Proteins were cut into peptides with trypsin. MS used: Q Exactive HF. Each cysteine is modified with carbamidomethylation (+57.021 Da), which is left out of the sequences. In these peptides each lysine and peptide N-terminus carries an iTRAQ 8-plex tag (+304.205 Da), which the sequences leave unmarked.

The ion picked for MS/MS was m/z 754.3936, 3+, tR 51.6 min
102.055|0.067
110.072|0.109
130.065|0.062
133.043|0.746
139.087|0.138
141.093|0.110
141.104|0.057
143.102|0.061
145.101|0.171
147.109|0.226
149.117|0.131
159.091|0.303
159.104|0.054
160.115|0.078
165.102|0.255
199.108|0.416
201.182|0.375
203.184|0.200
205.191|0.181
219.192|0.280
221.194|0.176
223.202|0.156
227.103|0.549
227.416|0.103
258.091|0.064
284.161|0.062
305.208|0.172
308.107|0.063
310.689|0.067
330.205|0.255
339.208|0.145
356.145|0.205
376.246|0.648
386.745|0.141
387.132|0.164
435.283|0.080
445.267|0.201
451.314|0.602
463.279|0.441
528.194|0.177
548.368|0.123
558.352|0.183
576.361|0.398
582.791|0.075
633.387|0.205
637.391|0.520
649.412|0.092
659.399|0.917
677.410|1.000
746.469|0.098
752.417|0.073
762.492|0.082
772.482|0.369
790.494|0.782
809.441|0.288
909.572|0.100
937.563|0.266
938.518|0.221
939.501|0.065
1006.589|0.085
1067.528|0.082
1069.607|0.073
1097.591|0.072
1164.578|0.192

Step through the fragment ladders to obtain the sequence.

For the precursor at m/z 754.3936 in charge state 3+, the neutral mass is 2260.159 Da.

Series: y; read from: C-terminus; start: water plus a proton (19.018):
y1 451.314: +432.296 = K(+304.21)
y2 637.391: +186.077 = W
y3 752.417: +115.026 = D
y4 809.441: +57.024 = G
y6 1067.528: +258.087 = a mass that would fit E + E
y7 1164.578: +97.050 = P
Delta (MH+ - last y): 1096.59 = a gap, left open

The b ions, taken from the N-terminus, build up from a proton (1.007):
b1 376.246: +375.239 = A with the terminal +304.21
b2 463.279: +87.033 = S
b3 576.361: +113.082 = L/I
b4 677.410: +101.049 = T
b5 790.494: +113.084 = L/I
b6 937.563: +147.069 = F
b7 1097.591: +160.028 = C(+57.02)

Reading, N- to C-terminus: ASLTLFCP(258.087 Da)GDWK (unresolved stretches are given as masses). Read L as L or I.

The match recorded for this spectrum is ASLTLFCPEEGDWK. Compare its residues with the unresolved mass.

The gap of 258.087 is EE, calculated 258.085.
Peptide mass: 2260.166 Da (calculated).

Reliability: secure
Peak annotations:
ion	m/z
imm(E)	102.055
imm(C(cam))	133.043
imm(W)	159.091
int(PE-CO)	199.108
int(PE)	227.103
int(CP)	258.091
y2-NH3++	310.689
int(PEE)	356.145
b1	376.246
int(CPE)	387.132
a2	435.283
b2-H2O	445.267
y1	451.314
b2	463.279
int(PEEGD)	528.194
a3	548.368
b3-H2O	558.352
b3	576.361
y7++	582.791
y2	637.391
a4	649.412
b4-H2O	659.399
b4	677.410
y3	752.417
b5-H2O	772.482
b5	790.494
y4	809.441
b6	937.563
y6	1067.528
b7	1097.591
y7	1164.578